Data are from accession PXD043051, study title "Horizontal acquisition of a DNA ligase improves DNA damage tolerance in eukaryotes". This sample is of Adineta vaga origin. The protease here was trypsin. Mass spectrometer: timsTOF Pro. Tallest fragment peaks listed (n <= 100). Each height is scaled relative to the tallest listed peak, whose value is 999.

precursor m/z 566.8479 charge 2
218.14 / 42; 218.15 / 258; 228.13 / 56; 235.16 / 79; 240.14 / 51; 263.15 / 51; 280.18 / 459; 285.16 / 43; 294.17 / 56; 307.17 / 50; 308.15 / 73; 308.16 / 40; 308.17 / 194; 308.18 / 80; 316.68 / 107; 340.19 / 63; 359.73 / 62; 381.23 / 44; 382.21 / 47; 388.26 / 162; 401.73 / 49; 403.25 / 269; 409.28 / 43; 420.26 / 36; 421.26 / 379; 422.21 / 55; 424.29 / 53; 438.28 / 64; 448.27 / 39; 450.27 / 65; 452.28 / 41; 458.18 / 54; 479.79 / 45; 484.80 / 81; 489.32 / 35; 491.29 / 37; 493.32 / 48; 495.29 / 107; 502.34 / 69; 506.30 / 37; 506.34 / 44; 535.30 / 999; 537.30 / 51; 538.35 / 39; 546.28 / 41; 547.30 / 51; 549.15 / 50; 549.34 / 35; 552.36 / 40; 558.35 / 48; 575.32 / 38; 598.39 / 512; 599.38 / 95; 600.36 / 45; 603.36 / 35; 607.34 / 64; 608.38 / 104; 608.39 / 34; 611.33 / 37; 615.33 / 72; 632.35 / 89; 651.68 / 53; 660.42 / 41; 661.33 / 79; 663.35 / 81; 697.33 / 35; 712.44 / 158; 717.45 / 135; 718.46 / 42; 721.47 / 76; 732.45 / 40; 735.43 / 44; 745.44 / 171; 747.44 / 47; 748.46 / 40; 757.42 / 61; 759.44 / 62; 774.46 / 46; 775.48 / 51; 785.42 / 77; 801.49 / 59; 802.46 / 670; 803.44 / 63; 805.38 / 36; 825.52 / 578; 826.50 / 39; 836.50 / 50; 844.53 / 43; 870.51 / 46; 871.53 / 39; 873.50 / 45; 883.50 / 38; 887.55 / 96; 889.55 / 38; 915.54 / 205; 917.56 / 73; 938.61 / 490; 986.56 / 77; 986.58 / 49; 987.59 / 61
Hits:
1. H[Carbamidomethyl]ILNPLGLAK | 80%
2. [Carbamidomethyl]-HILNPLGLAK | 5%
Positional isomers that this scan does not fully resolve.
Ion assignments under the best match: [(218.15, "y2"), (388.26, "y4"), (598.39, "y6"), (712.44, "y7"), (825.52, "y8"), (938.61, "y9"), (308.17, "b2"), (421.26, "b3"), (535.30, "b4"), (632.35, "b5"), (316.68, "b5++"), (745.44, "b6"), (802.46, "b7"), (401.73, "b7++"), (915.54, "b8"), (986.58, "b9"), (403.25, "b3-H2O"), (615.33, "b5-NH3"), (785.42, "b7-NH3"), (280.18, "a2"), (717.45, "a6"), (774.46, "a7"), (887.55, "a8"), (228.13, "int. LN"), (382.21, "int. NPLG"), (452.28, "int. PLGLA"), (987.59, "b9 iso1")]